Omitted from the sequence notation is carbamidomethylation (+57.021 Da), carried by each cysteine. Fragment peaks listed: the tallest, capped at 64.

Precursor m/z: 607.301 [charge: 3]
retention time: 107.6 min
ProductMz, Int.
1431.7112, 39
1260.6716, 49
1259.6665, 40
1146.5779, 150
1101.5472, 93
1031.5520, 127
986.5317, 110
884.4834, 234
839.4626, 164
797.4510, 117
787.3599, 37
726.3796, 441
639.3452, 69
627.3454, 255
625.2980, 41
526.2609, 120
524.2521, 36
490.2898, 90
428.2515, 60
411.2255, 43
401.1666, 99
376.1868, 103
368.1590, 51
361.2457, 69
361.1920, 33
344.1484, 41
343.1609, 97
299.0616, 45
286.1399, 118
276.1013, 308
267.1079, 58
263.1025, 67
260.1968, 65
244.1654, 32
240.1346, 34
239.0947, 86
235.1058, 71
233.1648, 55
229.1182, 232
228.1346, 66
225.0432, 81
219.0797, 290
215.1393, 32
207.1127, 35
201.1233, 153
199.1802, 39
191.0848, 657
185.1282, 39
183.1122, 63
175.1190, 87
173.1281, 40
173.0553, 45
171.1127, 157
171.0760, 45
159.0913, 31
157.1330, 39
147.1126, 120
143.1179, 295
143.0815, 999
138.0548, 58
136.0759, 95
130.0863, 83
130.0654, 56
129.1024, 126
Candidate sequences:
1) SMGLGDLDFSAVHETLK (0.99)
Modifications: none; Elemental formula: C79H126N20O27S; Monoisotopic mass: 1818.8822 Da; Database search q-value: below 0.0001; Precursor neutral mass: 1818.881 Da
Fragment annotation:
129.1024 y_1-H2O
130.0863 y_1-NH3
147.1126 y_1
191.0848 a_2
219.0797 b_2
228.1346 internal GLG
260.1968 y_2
276.1013 b_3
286.1399 internal LGD
343.1609 internal GLGD
361.2457 y_3
368.1590 internal HET
401.1666 internal GDLD
490.2898 y_4
627.3454 y_5
797.4510 y_7
884.4834 y_8
1031.5520 y_9
1146.5779 y_10
1259.6665 y_11
1260.6716 y_11+i
1431.7112 y_13
Probable co-eluting peptide: IDFLSLSYTR [z=2] - y_1 175.1190, b_2 229.1182, b_3 376.1868, y_4 526.2609, y_5 639.3452, y_6 726.3796, y_7 839.4626, y_8 986.5317

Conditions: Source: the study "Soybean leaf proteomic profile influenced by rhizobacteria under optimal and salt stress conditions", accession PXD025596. Sample: Glycine max. Conditions of this sample: material: leaf; setting: growth chamber, vermiculite; time: 28 days after planting. Digestion of the proteins employed trypsin. Acquisition was done on Q Exactive HF.